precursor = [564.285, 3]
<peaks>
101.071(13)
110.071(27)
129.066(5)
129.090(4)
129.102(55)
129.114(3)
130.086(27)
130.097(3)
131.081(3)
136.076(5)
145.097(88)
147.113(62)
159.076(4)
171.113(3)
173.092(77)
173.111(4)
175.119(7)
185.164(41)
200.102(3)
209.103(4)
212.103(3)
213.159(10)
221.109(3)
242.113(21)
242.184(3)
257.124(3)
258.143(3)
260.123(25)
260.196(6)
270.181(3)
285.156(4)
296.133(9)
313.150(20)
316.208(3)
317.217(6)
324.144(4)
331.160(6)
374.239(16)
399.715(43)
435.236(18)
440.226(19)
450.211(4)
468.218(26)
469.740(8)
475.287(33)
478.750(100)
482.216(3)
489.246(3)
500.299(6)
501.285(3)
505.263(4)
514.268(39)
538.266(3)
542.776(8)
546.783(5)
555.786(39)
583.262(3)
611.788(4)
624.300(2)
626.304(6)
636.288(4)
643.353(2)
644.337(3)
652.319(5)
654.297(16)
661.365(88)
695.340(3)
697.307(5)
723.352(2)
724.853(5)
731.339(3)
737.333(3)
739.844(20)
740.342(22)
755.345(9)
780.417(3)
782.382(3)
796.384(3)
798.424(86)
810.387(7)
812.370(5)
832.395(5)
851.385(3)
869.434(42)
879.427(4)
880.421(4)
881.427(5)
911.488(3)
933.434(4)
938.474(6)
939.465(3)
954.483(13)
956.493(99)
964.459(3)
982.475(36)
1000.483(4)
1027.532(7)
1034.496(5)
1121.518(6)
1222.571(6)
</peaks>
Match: VIGAQTSTTHANYAEK
Est. probability: 0.99
Modified residues: none; Chemical formula: C72H115N21O26; Intensity explained: 22%; Bond coverage: 11 of 15; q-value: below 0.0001; Measured neutral mass: 1689.833 Da; Order not fixed by the main ion series: A4-Q5, N12-E15
Annotation: {"147.113": "y1 +K", "624.300": "y5", "695.340": "y6 +A", "832.395": "y7 +H", "933.434": "y8 +T", "1034.496": "y9 +T", "1121.518": "y10 +S", "1222.571": "y11 +T", "611.788": "y11^2", "739.844": "y14^2 +GAQ", "796.384": "y15^2 +I", "213.159": "b2 +VI", "270.181": "b3 +G", "129.102": "y1-18", "130.086": "y1-17", "258.143": "y2-18", "731.339": "y14-17^2", "185.164": "a2", "242.184": "a3", "101.071": "imm(Q)", "110.071": "imm(H)", "136.076": "imm(Y)", "740.342": "y14^2+i"}
Further peaks fit a co-eluting peptide: TASAHWTGGLK, charge 2, m/z 564.79; its peaks: b2 173.092, b3 260.123, y2 260.196, y3 317.217, b4 331.160, y4 374.239, b5 468.218, y5 475.287, b6 654.297, y6 661.365, b7 755.345, y7 798.424, b8 812.370, y9 956.493, b10 982.475, y10 1027.532

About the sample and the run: FASP (pure cultures, matrix 1) or S-Trap (matrices 2, 3) lysis and tryptic digestion, C18 desalting; peptides mixed at defined ratios; 1 µg on 75 cm C18 nanoLC, 140 min gradient, Orbitrap Exploris 480 DDA top15. Protease for the digest: trypsin. Acquisition: HCD on Orbitrap Exploris 480.